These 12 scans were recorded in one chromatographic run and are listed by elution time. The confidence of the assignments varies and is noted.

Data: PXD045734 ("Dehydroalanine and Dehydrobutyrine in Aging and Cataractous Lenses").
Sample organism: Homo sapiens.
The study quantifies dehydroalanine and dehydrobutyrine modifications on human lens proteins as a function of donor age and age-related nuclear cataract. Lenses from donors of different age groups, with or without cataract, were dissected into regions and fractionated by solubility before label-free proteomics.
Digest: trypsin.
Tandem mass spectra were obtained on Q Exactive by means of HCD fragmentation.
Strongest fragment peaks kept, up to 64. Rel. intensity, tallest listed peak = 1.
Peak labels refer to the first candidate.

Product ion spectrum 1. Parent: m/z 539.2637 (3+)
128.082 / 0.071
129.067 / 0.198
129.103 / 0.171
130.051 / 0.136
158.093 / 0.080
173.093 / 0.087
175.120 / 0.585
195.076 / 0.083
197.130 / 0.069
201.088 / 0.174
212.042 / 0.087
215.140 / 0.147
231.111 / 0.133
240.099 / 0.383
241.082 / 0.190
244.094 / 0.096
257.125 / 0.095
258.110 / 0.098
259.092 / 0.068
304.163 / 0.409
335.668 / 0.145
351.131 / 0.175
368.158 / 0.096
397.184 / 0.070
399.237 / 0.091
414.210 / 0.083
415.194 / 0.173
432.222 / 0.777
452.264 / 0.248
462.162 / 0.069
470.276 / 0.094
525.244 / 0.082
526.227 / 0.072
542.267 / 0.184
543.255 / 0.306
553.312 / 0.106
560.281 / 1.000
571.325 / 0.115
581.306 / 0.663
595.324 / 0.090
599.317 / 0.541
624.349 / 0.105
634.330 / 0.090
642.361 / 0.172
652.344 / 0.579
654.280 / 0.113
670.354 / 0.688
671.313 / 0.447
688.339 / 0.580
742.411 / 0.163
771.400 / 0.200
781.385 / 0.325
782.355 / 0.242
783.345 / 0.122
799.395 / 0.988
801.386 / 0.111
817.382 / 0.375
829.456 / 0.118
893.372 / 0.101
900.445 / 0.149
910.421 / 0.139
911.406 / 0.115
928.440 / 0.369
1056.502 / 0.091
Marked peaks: 158.093: y1-NH3, 173.093: internal AE-CO, 175.120: y1, 201.088: internal AE, 215.140: a2, 241.082: internal EQ[Deamidated]-H2O, 257.125: internal QQ, 258.110: internal Q[Deamidated]Q, 259.092: internal EQ[Deamidated], 304.163: y2, 335.668: y5-H2O^2+, 399.237: b3, 414.210: y3-H2O, 415.194: y3-NH3, 432.222: y3, 452.264: b4-H2O, 470.276: b4, 542.267: y4-H2O, 543.255: y4-NH3, 560.281: y4, 571.325: a5, 581.306: b5-H2O, 599.317: b5, 642.361: a6, 652.344: b6-H2O, 670.354: b6, 671.313: y5-NH3, 688.339: y5, 771.400: a7, 781.385: b7-H2O, 799.395: b7, 817.382: y6, 900.445: a8, 911.406: b8-NH3, 928.440: b8, 1056.502: b9
Leading candidate: EIRAEAEQ[Deamidated]QQQER
Confidence: confident
Theoretical neutral mass: 1614.7598 Da; Precursor error: +5.9 ppm; Explained intensity: 77%; Bond coverage: 10 of 12; Source protein: Phakinin (BFSP2, Q13515)

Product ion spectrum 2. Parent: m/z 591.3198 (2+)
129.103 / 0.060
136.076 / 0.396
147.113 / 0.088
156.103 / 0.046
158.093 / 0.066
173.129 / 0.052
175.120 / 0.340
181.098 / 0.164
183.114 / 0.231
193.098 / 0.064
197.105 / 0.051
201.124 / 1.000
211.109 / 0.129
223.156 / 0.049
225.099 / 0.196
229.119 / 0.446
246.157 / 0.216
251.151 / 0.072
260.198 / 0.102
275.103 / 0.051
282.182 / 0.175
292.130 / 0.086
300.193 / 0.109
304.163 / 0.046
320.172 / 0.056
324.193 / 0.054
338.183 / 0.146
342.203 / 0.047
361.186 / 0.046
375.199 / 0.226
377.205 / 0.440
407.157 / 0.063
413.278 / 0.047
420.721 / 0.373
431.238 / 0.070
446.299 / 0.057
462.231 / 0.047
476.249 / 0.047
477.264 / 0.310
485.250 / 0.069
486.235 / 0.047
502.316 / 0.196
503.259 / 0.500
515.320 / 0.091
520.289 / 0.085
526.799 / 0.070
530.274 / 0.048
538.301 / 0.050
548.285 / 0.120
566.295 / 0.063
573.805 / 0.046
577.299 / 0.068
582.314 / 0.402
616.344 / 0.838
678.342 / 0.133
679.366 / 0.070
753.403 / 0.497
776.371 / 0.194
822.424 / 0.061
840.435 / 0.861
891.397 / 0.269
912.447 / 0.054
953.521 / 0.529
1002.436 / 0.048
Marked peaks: 158.093: y1-NH3, 175.120: y1, 197.105: internal SH-CO, 201.124: a2, 211.109: b2-H2O, 223.156: internal HL-CO, 225.099: internal SH, 229.119: b2, 251.151: internal HL, 282.182: internal VLS-H2O, 300.193: internal VLS, 304.163: y2, 320.172: internal LSH-H2O, 324.193: b3-H2O, 338.183: internal LSH, 342.203: b3, 375.199: y3, 377.205: y6^2+, 420.721: y7^2+, 477.264: y8^2+, 485.250: y4-H2O, 486.235: y4-NH3, 503.259: y4, 526.799: y9^2+, 538.301: a5, 548.285: b5-H2O, 566.295: b5, 582.314: precursor-H2O^2+, 616.344: y5, 753.403: y6, 822.424: y7-H2O, 840.435: y7, 953.521: y8
Leading candidate: EVLSHLQAQ[Deamidated]R
Confidence: confident
Theoretical neutral mass: 1180.6200 Da; Precursor error: +4.2 ppm; Explained intensity: 72%; Bond coverage: 9 of 9; Source protein: Filensin (BFSP1, Q12934)

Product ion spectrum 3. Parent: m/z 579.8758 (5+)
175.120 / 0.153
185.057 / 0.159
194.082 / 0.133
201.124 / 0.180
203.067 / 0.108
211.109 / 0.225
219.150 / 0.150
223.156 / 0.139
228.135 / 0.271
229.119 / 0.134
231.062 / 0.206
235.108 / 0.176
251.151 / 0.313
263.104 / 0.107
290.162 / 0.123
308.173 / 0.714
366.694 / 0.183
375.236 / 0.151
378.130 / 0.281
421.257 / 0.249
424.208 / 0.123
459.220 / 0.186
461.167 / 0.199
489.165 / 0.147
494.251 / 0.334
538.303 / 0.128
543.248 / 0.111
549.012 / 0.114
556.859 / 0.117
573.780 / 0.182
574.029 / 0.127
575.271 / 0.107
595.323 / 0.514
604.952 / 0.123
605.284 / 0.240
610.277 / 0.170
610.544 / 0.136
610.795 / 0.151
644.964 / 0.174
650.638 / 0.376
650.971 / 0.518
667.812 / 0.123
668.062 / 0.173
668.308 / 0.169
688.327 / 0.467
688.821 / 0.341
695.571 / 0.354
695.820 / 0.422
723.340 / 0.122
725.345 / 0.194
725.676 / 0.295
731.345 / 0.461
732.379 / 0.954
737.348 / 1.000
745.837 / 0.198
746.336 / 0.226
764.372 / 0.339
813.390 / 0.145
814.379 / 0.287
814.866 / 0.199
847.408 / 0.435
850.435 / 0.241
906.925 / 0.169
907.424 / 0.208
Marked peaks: 175.120: y1, 211.109: b2-NH3, 228.135: b2, 308.173: internal IHG, 366.694: y6^2+, 375.236: y3, 378.130: internal DDF, 424.208: y7^2+, 459.220: y11^3+, 538.303: y4, 543.248: y13^3+, 595.323: y5, 604.952: y15^3+, 605.284: y15^3+ isotope, 650.638: y16^3+, 650.971: y16^3+ isotope, 688.327: y11^2+, 731.345: y18^3+, 732.379: y6, 745.837: y12^2+, 746.336: y12^2+ isotope, 764.372: y19^3+, 813.390: y20^3+, 847.408: y7, 906.925: y15^2+, 907.424: y15^2+ isotope
Leading candidate: VQDDFVEIHGKHN[Deamidated]ERQDDHGYISR
Confidence: fairly confident
Alternatives: VQDDFVEIHGKHNERQ[Deamidated]DDHGYISR - doubtful
Positional isomers that this scan does not fully resolve.
Theoretical neutral mass: 2894.3332 Da; Precursor error: +3.2 ppm; Explained intensity: 50%; Bond coverage: 15 of 23; Source protein: Alpha-crystallin A chain (CRYAA, P02489)

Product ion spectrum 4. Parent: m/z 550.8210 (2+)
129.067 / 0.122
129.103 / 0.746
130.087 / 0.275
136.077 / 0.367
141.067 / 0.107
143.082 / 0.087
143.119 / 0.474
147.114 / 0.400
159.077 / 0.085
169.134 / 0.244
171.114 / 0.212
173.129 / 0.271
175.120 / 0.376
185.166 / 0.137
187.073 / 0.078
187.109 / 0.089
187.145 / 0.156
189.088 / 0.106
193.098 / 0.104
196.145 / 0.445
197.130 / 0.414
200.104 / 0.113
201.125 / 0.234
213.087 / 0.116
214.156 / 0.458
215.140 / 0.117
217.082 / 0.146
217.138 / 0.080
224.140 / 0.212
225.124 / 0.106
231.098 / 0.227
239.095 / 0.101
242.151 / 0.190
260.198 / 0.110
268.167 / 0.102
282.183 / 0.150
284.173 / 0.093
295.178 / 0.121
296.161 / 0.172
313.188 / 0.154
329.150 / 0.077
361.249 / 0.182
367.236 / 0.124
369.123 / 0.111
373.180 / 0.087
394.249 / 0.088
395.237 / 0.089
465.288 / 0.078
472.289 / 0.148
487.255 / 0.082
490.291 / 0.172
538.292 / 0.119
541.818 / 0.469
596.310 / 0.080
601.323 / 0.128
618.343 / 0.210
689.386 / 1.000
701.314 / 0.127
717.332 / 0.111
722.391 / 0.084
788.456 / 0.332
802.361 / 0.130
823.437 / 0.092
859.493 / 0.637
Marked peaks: 129.103: y1-H2O, 130.087: y1-NH3, 143.119: internal AV-CO, 147.114: y1, 171.114: internal AV, 187.145: internal TL-CO, 197.130: internal TL-H2O, 200.104: internal AQ, 213.087: internal Q[Deamidated]T-H2O, 214.156: a2, 215.140: internal TL, 224.140: b2-H2O, 225.124: b2-NH3, 231.098: internal Q[Deamidated]T, 242.151: b2, 260.198: y2, 295.178: b3-H2O, 296.161: b3-NH3, 313.188: b3, 329.150: internal AQQ[Deamidated], 361.249: y3, 394.249: b4-H2O, 465.288: b5-H2O, 490.291: y4, 541.818: precursor-H2O^2+, 601.323: y5-NH3, 618.343: y5, 689.386: y6, 722.391: b7-H2O, 788.456: y7, 823.437: b8-H2O, 859.493: y8
Leading candidate: QLAVAQQ[Deamidated]TLK
Confidence: confident
Theoretical neutral mass: 1099.6237 Da; Precursor error: +3.4 ppm; Explained intensity: 64%; Bond coverage: 8 of 9; Source protein: Filensin (BFSP1, Q12934)

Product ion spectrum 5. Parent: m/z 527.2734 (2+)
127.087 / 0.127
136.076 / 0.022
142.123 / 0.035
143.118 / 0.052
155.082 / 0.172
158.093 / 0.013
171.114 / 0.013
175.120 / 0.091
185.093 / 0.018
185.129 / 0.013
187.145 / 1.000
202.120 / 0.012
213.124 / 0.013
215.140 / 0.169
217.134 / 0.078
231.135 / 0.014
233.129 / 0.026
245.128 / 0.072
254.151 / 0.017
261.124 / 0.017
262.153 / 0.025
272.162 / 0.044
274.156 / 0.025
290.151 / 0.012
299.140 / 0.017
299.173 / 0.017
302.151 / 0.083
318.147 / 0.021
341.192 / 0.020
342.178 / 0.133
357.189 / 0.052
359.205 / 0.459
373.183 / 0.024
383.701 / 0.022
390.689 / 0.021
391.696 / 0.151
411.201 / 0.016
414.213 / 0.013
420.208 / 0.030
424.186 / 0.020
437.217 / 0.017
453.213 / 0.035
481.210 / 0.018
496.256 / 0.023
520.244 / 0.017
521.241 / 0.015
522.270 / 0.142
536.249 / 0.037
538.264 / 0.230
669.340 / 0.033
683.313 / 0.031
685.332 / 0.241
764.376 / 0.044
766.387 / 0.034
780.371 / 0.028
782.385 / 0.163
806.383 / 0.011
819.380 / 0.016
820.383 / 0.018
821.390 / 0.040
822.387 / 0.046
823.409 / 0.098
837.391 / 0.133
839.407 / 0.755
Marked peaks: 136.076: imm Y, 143.118: internal LG-CO, 158.093: y1-NH3, 171.114: internal LG, 175.120: y1, 185.093: internal PS, 187.145: a2, 215.140: b2, 233.129: internal P[Oxidation]F-CO, 245.128: y2-NH3, 254.151: b3-H2O, 261.124: internal P[Oxidation]F, 262.153: y2, 272.162: b3, 318.147: internal GP[Oxidation]F, 341.192: y3-H2O, 342.178: y3-NH3, 359.205: y3, 391.696: y6^2+, 411.201: y7-H2O^2+, 420.208: y7^2+, 424.186: internal P[Oxidation]FY, 481.210: internal GP[Oxidation]FY, 521.241: internal P[Oxidation]FYP, 522.270: y4, 669.340: y5, 764.376: y6-H2O, 782.385: y6, 821.390: y7-H2O, 822.387: y7-NH3, 839.407: y7
Leading candidate: TLGP[Oxidation]FYPSR
Confidence: tentative

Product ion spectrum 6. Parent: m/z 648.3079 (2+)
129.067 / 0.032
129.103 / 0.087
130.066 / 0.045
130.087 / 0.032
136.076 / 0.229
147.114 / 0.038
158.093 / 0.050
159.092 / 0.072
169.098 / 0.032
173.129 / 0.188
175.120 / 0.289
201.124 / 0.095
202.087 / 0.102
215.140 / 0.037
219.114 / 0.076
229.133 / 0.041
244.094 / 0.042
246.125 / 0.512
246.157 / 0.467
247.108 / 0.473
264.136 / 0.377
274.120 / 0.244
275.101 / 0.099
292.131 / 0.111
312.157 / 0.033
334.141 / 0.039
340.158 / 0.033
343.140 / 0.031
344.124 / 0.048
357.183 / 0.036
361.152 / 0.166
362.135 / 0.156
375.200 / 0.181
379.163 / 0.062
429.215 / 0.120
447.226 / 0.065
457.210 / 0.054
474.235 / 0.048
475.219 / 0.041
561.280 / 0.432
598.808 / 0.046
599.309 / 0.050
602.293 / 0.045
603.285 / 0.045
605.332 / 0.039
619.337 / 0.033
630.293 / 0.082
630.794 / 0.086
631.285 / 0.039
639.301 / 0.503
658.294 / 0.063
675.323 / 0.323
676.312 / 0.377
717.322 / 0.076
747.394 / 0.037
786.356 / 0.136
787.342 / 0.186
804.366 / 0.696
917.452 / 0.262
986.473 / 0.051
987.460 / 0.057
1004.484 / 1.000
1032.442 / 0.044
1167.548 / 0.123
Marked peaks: 136.076: imm Y, 158.093: y1-NH3, 159.092: imm W, 173.129: internal SL-CO, 175.120: y1, 201.124: internal SL, 229.133: y2-NH3, 244.094: internal QN[Deamidated], 246.157: y2, 264.136: a2, 274.120: b2-H2O, 275.101: b2-NH3, 292.131: b2, 361.152: b3-H2O, 362.135: b3-NH3, 375.200: y3, 379.163: b3, 474.235: b4-H2O, 475.219: b4-NH3, 561.280: y4, 602.293: b5-H2O, 603.285: b5-NH3, 639.301: precursor-H2O^2+, 658.294: y5-H2O, 676.312: y5, 717.322: b6-H2O, 786.356: y6-H2O, 787.342: y6-NH3, 804.366: y6, 917.452: y7, 986.473: y8-H2O, 987.460: y8-NH3, 1004.484: y8, 1032.442: b8-H2O, 1167.548: y9
Leading candidate: QYSLQN[Deamidated]WEAR
Confidence: fairly confident
Alternatives: QYSLQ[Deamidated]NWEAR - doubtful
Positional isomers that this scan does not fully resolve.
Theoretical neutral mass: 1294.5942 Da; Precursor error: +5.4 ppm; Explained intensity: 73%; Bond coverage: 9 of 9; Source protein: Glutathione synthetase (GSS, P48637)

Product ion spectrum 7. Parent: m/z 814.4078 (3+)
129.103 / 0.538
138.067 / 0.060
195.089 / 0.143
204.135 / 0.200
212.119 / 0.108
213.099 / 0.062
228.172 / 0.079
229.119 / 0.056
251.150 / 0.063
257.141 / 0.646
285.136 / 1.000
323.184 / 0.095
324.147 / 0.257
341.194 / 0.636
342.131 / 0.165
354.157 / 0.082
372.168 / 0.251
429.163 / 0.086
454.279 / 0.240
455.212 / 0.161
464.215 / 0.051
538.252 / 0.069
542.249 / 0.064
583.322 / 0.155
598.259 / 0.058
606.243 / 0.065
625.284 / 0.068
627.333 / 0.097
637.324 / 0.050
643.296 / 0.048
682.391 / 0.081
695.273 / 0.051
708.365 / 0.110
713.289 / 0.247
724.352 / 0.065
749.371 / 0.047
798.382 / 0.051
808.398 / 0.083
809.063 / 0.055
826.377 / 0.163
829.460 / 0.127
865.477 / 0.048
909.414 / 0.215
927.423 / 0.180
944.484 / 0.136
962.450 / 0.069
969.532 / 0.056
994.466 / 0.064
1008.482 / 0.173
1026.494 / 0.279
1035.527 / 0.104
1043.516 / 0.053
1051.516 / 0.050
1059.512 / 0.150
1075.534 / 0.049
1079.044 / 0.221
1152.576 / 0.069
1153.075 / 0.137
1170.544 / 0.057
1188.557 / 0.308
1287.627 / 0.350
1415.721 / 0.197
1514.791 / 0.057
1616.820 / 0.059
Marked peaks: 129.103: y1-H2O, 195.089: internal HG, 204.135: y2, 228.172: internal VK, 229.119: internal DL, 251.150: internal IH, 257.141: a2, 285.136: b2, 323.184: y3-H2O, 341.194: y3, 342.131: internal PED, 354.157: b3-H2O, 372.168: b3, 429.163: internal SPED, 454.279: y4, 455.212: b8-H2O^2+, 464.215: b8^2+, 583.322: y5, 598.259: b5, 627.333: b11^2+, 682.391: y6, 708.365: y12^2+, 713.289: b6, 749.371: b13^2+, 798.382: a7, 808.398: precursor-H2O^3+, 826.377: b7, 829.460: y7, 909.414: b8-H2O, 927.423: b8, 944.484: y8, 994.466: b17^2+, 1008.482: b9-H2O, 1026.494: b9, 1035.527: y18^2+, 1059.512: y9, 1079.044: y19^2+, 1152.576: y20^2+, 1153.075: y20^2+ isotope, 1170.544: y10-H2O, 1188.557: y10, 1287.627: y11, 1415.721: y12, 1514.791: y13
Leading candidate: HFSPEDLTVKVQ[Deamidated]DDFVEIHGK
Confidence: confident
Theoretical neutral mass: 2440.1911 Da; Precursor error: +4.3 ppm; Explained intensity: 86%; Bond coverage: 18 of 20; Source protein: Alpha-crystallin A chain (CRYAA, P02489)

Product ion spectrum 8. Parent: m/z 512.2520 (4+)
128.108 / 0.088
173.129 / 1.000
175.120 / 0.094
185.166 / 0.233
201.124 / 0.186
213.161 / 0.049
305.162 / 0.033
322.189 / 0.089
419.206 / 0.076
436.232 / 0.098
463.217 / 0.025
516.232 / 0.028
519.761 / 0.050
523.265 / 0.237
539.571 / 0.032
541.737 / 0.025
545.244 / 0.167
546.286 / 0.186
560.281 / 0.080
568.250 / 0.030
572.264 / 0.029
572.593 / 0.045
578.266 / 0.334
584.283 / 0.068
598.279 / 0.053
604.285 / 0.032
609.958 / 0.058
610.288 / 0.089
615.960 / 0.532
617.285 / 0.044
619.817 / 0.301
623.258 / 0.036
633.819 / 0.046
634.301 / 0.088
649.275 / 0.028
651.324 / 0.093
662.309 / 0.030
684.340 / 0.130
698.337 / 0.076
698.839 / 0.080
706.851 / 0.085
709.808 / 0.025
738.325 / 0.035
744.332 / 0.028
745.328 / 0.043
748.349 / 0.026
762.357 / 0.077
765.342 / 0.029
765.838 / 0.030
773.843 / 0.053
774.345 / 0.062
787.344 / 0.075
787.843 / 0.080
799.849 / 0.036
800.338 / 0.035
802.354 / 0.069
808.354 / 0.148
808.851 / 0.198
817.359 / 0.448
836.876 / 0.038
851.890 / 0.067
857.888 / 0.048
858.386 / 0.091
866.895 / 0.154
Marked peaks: 173.129: a2, 175.120: y1, 185.166: internal IV-CO, 201.124: b2, 213.161: internal IV, 305.162: y2-NH3, 322.189: y2, 419.206: y3-NH3, 436.232: y3, 523.265: y4, 568.250: y9^2+, 634.301: y5-NH3, 651.324: y5, 709.808: y11^2+, 738.325: y12^2+, 773.843: y13^2+, 774.345: y13^2+ isotope, 808.354: y14-H2O^2+, 808.851: y14-NH3^2+, 817.359: y14^2+, 857.888: y15-H2O^2+, 858.386: y15-NH3^2+, 866.895: y15^2+
Leading candidate: SIIVSAGPWVAFEQSNFR, carrying a calcium ion in place of two protons (+37.947 Da) at an undetermined site
Confidence: fairly confident
Source protein: Beta-crystallin B1 (CRYBB1, P53674)

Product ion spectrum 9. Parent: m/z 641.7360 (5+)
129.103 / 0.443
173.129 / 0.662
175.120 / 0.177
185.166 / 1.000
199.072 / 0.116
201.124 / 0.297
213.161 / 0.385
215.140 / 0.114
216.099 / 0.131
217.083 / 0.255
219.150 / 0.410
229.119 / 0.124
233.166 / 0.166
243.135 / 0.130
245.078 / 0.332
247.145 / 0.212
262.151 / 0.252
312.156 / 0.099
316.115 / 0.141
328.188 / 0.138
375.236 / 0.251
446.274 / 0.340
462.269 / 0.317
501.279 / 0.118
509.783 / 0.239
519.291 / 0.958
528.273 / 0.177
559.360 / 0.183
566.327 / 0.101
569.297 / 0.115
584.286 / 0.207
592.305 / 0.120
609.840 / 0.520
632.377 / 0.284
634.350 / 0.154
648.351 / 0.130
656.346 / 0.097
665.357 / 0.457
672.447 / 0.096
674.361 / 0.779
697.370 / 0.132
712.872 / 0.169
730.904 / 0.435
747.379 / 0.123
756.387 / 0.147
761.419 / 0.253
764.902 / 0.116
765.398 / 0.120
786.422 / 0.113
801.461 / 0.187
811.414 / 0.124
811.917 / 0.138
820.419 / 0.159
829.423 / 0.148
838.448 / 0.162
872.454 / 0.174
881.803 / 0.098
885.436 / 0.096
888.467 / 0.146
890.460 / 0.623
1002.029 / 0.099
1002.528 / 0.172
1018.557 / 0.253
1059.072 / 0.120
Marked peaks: no ion series assigned
Leading candidate: no reliable match

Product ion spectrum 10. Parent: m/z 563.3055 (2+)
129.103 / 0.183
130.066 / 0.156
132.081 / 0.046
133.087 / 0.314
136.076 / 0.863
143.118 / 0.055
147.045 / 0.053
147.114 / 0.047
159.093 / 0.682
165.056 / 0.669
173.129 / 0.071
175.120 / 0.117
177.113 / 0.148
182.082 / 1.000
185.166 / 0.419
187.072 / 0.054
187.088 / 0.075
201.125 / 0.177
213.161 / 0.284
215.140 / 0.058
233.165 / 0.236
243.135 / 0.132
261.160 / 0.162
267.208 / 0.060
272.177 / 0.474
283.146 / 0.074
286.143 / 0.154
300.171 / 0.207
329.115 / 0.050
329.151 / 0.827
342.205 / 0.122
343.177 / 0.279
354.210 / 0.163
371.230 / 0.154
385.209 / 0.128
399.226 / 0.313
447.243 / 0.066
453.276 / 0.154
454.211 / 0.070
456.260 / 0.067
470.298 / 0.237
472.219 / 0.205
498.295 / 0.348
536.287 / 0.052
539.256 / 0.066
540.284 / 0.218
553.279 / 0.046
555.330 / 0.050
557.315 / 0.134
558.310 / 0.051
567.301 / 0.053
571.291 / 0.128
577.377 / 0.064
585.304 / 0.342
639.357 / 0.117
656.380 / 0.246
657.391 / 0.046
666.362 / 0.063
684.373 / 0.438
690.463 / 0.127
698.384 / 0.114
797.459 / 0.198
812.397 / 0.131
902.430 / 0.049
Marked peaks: 136.076: imm Y, 159.093: imm W, 182.082: y1, 185.166: a2, 187.072: internal EG, 213.161: b2, 215.140: internal LE-CO, 233.165: internal IF-CO, 243.135: internal LE, 261.160: internal IF, 272.177: internal WI-CO, 286.143: internal EGV, 300.171: internal WI, 329.151: y2, 342.205: b3, 343.177: internal GVW, 371.230: a4, 399.226: b4, 447.243: internal WIF, 456.260: internal GVWI, 470.298: a5, 472.219: internal EGVW, 498.295: b5, 656.380: a6, 666.362: b6-H2O, 684.373: b6, 797.459: b7
Leading candidate: VLEGVWIFY
Confidence: confident
Theoretical neutral mass: 1124.5906 Da; Precursor error: +5.2 ppm; Explained intensity: 64%; Bond coverage: 7 of 8; Source protein: Gamma-crystallin S (CRYGS, P22914)

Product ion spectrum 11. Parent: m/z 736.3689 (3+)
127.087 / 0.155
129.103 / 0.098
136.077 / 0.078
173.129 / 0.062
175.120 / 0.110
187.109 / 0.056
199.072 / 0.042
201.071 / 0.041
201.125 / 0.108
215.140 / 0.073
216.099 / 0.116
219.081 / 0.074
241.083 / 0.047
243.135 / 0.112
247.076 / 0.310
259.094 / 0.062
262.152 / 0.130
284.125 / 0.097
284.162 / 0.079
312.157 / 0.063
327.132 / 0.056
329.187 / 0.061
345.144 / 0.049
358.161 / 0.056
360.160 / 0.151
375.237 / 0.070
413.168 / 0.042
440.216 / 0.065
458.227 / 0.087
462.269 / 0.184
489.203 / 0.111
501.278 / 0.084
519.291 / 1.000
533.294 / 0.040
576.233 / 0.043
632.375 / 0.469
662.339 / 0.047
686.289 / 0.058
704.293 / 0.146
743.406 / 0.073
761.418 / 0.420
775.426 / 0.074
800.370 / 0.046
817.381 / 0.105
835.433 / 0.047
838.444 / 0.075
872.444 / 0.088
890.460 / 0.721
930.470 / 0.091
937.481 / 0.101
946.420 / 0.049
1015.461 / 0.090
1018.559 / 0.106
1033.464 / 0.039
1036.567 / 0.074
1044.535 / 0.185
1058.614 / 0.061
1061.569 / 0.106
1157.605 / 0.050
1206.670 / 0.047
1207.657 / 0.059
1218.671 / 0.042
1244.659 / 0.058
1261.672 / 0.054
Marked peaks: 173.129: internal SL-CO, 175.120: y1, 201.125: internal SL, 215.140: internal LE-CO, 216.099: internal SQ, 219.081: a2, 241.083: internal EE-H2O, 243.135: internal LE, 247.076: b2, 259.094: internal EE, 262.152: y2, 327.132: internal ESQ-H2O, 345.144: internal ESQ, 358.161: internal DLE, 360.160: b3, 375.237: y3, 458.227: internal LESQ, 462.269: y4, 489.203: b4, 501.278: y5-H2O, 519.291: y5, 576.233: b5, 632.375: y6, 686.289: b6-H2O, 704.293: b6, 743.406: y7-H2O, 761.418: y7, 817.381: b7, 872.444: y8-H2O, 890.460: y8, 946.420: b8, 1033.464: b9, 1044.535: y9-NH3, 1061.569: y9, 1244.659: y11-NH3, 1261.672: y11
Leading candidate: MDLESQIESLK[Carbamyl]EELGSLSR
Confidence: fairly confident
Theoretical neutral mass: 2206.0787 Da; Precursor error: +2.8 ppm; Explained intensity: 75%; Bond coverage: 17 of 18; Source protein: Phakinin (BFSP2, Q13515)

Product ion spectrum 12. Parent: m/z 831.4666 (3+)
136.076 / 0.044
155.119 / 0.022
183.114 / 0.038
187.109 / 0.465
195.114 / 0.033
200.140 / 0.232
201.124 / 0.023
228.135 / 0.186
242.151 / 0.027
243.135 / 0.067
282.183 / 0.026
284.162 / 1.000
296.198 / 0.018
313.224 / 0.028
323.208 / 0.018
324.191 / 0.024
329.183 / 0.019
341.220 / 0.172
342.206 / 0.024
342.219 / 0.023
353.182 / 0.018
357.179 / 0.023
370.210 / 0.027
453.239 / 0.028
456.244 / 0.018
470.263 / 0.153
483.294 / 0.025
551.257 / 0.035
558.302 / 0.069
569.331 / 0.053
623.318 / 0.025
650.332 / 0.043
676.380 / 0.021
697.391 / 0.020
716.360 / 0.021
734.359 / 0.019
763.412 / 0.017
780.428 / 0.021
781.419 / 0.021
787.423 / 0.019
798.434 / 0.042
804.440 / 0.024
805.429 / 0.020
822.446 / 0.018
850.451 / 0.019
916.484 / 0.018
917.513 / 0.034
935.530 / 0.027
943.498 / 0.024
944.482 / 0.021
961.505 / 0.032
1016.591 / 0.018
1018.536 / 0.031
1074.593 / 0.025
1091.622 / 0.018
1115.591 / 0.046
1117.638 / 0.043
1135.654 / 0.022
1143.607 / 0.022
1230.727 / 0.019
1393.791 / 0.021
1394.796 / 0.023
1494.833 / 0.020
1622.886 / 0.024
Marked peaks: 136.076: imm Y, 183.114: internal IS-H2O, 187.109: y2, 195.114: internal PP, 200.140: a2, 201.124: internal IS, 228.135: b2, 242.151: internal LQ, 243.135: internal LE, 284.162: y3, 313.224: a3, 323.208: b3-H2O, 324.191: b3-NH3, 329.183: internal VQT, 341.220: b3, 342.206: internal LEV, 357.179: internal EVQ, 370.210: internal LQQ, 453.239: b4-NH3, 470.263: b4, 483.294: internal ILQQ, 569.331: b5, 623.318: y6, 697.391: b6, 780.428: b7-H2O, 781.419: b7-NH3, 798.434: b7, 943.498: b8-H2O, 944.482: b8-NH3, 961.505: b8, 1074.593: b9, 1143.607: b10-H2O
Leading candidate: NLLEVQTYISILQQIIHTTPPA
Confidence: confident
Theoretical neutral mass: 2491.3686 Da; Precursor error: +3.7 ppm; Explained intensity: 78%; Bond coverage: 11 of 21; Source protein: Filensin (BFSP1, Q12934)